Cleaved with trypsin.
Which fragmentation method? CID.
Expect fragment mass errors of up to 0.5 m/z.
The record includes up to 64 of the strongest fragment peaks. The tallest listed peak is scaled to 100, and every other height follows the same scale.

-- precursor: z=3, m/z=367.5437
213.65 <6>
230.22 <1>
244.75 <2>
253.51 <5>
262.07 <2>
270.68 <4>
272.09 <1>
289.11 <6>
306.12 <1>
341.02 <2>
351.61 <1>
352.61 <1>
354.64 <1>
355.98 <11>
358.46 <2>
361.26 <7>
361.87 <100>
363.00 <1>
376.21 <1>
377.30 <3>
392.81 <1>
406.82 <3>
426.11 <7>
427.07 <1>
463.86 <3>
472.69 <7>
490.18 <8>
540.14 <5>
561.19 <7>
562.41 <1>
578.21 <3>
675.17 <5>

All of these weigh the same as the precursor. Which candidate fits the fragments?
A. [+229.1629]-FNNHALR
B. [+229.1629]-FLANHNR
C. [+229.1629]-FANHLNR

B fits best. Count the b and y ions that match: 5 for A, 13 for B and 6 for C.

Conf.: 99%
Marked peaks: 490.18 b2, 561.19 b3, 426.11 y3, 289.11 y2, 213.65 y3^2+, 675.17 b4, 540.14 y4, 270.68 y4^2+, 463.86 b6^2+, 406.82 b5^2+, 377.30 b1, 427.07 y3 13C